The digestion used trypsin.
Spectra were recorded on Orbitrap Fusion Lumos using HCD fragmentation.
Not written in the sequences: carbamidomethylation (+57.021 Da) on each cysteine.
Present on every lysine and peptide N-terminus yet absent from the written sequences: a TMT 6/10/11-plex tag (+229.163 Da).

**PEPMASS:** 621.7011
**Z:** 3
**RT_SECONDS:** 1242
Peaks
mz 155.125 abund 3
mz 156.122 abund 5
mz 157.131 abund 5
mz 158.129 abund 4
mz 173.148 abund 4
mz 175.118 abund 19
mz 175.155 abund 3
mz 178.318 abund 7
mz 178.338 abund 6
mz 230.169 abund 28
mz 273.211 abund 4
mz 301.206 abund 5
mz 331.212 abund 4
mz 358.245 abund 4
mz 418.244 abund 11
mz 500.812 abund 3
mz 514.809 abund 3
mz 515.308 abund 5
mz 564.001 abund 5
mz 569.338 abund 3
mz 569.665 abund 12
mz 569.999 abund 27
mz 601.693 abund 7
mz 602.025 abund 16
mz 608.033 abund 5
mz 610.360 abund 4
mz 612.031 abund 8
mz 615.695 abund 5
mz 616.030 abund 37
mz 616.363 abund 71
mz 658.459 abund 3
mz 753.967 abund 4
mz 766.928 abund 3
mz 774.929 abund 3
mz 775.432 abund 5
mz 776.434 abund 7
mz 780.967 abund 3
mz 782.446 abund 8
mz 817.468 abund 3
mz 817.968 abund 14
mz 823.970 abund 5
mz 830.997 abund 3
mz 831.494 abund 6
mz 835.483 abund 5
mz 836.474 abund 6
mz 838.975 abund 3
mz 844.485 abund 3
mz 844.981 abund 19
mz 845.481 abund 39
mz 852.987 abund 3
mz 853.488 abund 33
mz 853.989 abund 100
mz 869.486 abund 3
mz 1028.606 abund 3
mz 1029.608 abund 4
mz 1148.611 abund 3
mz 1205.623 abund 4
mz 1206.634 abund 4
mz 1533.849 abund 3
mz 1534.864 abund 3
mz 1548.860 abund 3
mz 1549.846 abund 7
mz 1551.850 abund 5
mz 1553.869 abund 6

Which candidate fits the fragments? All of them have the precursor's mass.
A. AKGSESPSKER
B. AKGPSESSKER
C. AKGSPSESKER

AKGPSESSKER (B).

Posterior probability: 0.99
Marked peaks: precursor-NH3(3+) isotope at 616.363 | precursor-NH3(3+) at 616.030 | intact tag at 230.169 | b10(2+) at 844.981 | y1 at 175.118 | y5(2+) at 418.244 | b10-NH3(2+) at 836.474 | b1 at 301.206 | precursor-H2O(3+) at 615.695 | y5 at 835.483 | y3(2+) at 331.212 | y9 isotope at 1206.634 | y9 at 1205.623 | b3(2+) at 358.245 | a1 at 273.211 | y5-H2O at 817.468 | b2 at 658.459 | b6 at 1028.606 | b6(2+) at 514.809 | y8 at 1148.611